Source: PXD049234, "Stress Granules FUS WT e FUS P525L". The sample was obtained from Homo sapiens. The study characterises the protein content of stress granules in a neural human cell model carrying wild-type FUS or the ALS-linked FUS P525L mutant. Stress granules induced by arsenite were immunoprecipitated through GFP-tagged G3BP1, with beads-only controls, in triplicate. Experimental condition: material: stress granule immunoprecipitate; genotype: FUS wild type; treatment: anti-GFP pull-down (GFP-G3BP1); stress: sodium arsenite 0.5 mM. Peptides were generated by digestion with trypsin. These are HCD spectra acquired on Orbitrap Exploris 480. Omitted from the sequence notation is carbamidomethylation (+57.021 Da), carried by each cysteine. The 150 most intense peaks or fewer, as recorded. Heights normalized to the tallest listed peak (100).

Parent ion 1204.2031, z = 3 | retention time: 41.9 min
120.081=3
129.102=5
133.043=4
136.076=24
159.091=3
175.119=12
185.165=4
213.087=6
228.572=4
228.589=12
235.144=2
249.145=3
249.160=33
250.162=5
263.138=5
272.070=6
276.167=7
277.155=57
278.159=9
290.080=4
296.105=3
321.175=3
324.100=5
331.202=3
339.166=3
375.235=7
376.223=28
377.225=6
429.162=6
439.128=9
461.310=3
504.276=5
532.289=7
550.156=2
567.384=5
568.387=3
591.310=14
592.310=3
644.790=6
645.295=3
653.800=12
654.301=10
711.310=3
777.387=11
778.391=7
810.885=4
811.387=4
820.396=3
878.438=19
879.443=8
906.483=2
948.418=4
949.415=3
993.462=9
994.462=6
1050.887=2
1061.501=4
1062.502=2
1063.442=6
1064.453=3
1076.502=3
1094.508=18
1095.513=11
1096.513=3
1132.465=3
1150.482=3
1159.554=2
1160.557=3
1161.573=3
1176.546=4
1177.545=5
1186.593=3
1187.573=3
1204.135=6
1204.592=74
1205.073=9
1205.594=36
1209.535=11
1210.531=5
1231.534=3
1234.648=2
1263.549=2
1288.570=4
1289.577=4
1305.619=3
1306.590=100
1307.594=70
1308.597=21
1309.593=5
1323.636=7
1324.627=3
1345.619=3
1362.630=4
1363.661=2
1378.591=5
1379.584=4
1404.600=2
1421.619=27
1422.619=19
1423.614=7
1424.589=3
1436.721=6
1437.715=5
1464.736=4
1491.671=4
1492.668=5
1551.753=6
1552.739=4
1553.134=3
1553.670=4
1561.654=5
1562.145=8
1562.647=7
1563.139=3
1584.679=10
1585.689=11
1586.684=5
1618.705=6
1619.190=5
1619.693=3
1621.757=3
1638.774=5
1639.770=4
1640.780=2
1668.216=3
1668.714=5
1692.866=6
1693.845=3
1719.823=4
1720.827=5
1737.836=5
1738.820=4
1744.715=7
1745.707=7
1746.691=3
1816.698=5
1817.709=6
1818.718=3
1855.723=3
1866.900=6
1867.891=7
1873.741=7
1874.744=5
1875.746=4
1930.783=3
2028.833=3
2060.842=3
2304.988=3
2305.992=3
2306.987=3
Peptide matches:
1. IYVLGGYDGHTFLDSVECYDPDTDTWSEVTR (99%)
Modifications: only the fixed ones
Monoisotopic mass: 3609.5882 Da
Cleavages seen: 22 of 30
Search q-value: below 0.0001
Identified fragments:
* 1306.590 = y11
* 1307.594 = y11 isotope
* 277.155 = b2
* 249.160 = a2
* 376.223 = b3
* 1421.619 = y12
* 136.076 = Imm-Y
* 1308.597 = y11 2nd isotope
* 878.438 = y7
* 1422.619 = y12 isotope
* 1094.508 = y9
* 591.310 = y5
* 175.119 = y1
* 653.800 = y11 2+
* 1585.689 = y13 isotope
* 1095.513 = y9 isotope
* 1209.535 = y10
* 777.387 = y6
* 654.301 = y11 2+ isotope
* 1584.679 = y13
* 993.462 = y8
* 439.128 = internal CYD
* 278.159 = b2 isotope
* 1562.145 = y27 2+ isotope
* 879.443 = y7 isotope
* 1745.707 = y14 isotope
* 1323.636 = b12
* 1423.614 = y12 2nd isotope
* 276.167 = y2
* 1867.891 = b17 isotope
* 1744.715 = y14
* 1873.741 = y15
* 778.391 = y6 isotope
* 375.235 = y3
* 1562.647 = y27 2+ 2nd isotope
* 1618.705 = b28 2+
* 644.790 = y11-H2O 2+
* 1866.900 = b17
* 1551.753 = b14
* 429.162 = internal DPDT
* 272.070 = internal EC-H2O
* 994.462 = y8 isotope
* 1436.721 = b13
* 377.225 = b3 isotope
* 213.087 = internal DP
* 1586.684 = y13 2nd isotope
* 1874.744 = y15 isotope
* 1638.774 = b15
* 1210.531 = y10 isotope
* 1309.593 = y11 3rd isotope
* 1720.827 = b16-H2O isotope
* 1437.715 = b13 isotope
* 1561.654 = y27 2+
* 250.162 = a2 isotope
* 1737.836 = b16
* 504.276 = y4
* 263.138 = internal YV
* 324.100 = internal CY
* 1668.714 = b29 2+ isotope
* 1875.746 = y15 2nd isotope
* 290.080 = internal EC
* 810.885 = b15-H2O 2+
* 133.043 = Imm-C(cam)
* 1288.570 = y11-H2O
* 1719.823 = b16-H2O
* 811.387 = b15-H2O 2+ isotope
* 1289.577 = y11-H2O isotope
* 1639.770 = b15 isotope
* 296.105 = internal CY-CO
* 1553.134 = y27-NH3 2+
* 592.310 = y5 isotope
* 711.310 = y12 2+
* 120.081 = Imm-F
* 2305.992 = b20 isotope
* 1563.139 = y27 2+ 3rd isotope
* 1076.502 = y9-H2O
* 1305.619 = b12-H2O
* 645.295 = y11-H2O 2+ isotope
* 1668.216 = b29 2+
* 159.091 = Imm-W
* 1096.513 = y9 2nd isotope
* 2304.988 = b20
* 1855.723 = y15-H2O
* 2306.987 = b20 2nd isotope
* 235.144 = internal YV-CO
* 1404.600 = y12-NH3
* 1640.780 = b15 2nd isotope